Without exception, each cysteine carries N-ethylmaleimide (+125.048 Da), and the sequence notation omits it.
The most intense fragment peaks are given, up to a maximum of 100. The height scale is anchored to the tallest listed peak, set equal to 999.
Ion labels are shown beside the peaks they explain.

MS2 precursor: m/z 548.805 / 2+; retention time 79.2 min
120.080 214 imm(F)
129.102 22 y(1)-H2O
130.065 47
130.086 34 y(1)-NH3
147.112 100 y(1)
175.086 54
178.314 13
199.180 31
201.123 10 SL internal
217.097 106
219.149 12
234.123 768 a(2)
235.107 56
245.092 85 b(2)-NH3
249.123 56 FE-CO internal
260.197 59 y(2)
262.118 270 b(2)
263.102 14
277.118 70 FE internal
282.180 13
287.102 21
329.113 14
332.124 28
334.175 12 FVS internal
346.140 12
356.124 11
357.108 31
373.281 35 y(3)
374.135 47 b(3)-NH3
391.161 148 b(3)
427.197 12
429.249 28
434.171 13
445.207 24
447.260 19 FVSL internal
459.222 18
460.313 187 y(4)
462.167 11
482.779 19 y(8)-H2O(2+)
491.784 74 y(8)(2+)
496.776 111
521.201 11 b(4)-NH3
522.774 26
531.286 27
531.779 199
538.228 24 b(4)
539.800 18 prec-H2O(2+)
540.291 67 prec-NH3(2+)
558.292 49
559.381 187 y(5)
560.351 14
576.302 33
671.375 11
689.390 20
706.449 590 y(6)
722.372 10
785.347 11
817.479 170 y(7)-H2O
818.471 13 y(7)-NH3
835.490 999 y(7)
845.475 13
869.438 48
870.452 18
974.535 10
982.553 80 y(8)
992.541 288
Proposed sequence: NFEFVSLIK
Probability: 99%
Formula: C53H81N11O14
Theoretical neutral mass: 1095.5964 Da
Matched intensity: 75%
Bond coverage: 8 of 8
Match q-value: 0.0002

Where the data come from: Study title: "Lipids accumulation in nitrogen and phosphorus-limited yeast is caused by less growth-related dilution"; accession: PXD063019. Species listed for the study: Yarrowia lipolytica and Rhodotorula toruloides. Sample details: strain: IFO0880; material: cells; method: label-free data-dependent acquisition, Orbitrap Fusion Lumos. Enzyme: trypsin. Acquired with HCD fragmentation.